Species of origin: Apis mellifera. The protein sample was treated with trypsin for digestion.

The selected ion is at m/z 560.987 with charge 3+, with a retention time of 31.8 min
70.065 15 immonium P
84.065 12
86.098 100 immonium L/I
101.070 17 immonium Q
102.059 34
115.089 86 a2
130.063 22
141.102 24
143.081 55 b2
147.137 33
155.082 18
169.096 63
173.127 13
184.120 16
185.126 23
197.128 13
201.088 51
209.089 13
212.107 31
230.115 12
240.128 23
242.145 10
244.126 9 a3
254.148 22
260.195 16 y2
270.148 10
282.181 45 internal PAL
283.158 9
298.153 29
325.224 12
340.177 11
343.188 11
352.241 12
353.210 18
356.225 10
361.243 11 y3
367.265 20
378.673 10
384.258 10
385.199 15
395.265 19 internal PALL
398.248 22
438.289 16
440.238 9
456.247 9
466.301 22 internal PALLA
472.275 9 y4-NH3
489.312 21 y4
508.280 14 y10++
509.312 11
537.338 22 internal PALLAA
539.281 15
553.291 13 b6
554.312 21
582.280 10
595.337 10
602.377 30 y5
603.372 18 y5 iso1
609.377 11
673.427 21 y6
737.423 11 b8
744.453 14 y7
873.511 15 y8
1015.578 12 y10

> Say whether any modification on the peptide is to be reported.
No, none to report.

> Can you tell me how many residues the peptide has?
The peptide is 17 residues long.

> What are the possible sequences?
AAEPALLAAEAALQTIK (very high)

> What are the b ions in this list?
b2, b6 and b8.